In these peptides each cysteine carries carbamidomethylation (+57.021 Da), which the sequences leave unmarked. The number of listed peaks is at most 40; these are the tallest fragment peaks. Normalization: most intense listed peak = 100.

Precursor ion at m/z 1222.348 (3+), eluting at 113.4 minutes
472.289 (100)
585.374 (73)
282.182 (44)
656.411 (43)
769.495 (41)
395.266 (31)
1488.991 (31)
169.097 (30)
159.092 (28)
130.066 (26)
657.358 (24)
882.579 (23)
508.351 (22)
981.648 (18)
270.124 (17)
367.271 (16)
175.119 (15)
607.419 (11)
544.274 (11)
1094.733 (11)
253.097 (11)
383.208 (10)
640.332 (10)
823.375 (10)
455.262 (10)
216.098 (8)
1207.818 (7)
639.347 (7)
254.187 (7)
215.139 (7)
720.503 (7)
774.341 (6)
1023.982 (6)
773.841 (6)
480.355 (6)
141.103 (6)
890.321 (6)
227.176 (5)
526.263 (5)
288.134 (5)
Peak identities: 472.29 -> y4, 585.37 -> y5, 282.18 -> internal LPA, 656.41 -> y6, 769.50 -> y7, 395.27 -> internal ILPA, 1488.99 -> y14, 169.10 -> internal PA, 159.09 -> imm W, 657.36 -> b6, 882.58 -> y8, 508.35 -> internal PAIIL, 981.65 -> y9, 270.12 -> internal WT-H2O, 175.12 -> y1, 607.42 -> internal PAIILV, 544.27 -> b5, 1094.73 -> y10, 640.33 -> b6-NH3, 455.26 -> y4-NH3, 216.10 -> internal TN, 1207.82 -> y11, 639.35 -> b6-H2O, 215.14 -> b2, 141.10 -> internal PA-CO, 227.18 -> internal IL, 526.26 -> b5-H2O, 288.13 -> internal WT
Possible peptides:
1) LTNTNISDAQEM(ox)ETVWTILPAIILVLIALPSLR | 0.90
Elemental formula: C166H278N40O50S
Theoretical neutral mass: 3664.0161 Da
Matched intensity: 85%
Bonds covered: 13 of 32
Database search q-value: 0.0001
Protein match: Cytochrome c oxidase subunit 2 (MT-CO2, P00403)
Position in protein: 50-82

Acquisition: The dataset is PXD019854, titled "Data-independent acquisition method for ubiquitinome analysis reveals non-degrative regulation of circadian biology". The sample derives from Homo sapiens. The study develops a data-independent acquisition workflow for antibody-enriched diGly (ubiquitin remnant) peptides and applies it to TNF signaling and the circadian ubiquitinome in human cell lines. Experimental condition: strain: U2OS; material: cells; treatment: MG132 (proteasome inhibitor); dose: 10 µM; time: 4 h; medium: DMEM with 10% fetal bovine serum; extract: diGly (K-ε-GG) antibody enrichment; fraction: pool P1. Peptides were generated by digestion with trypsin. Which instrument and fragmentation? Q Exactive and HCD.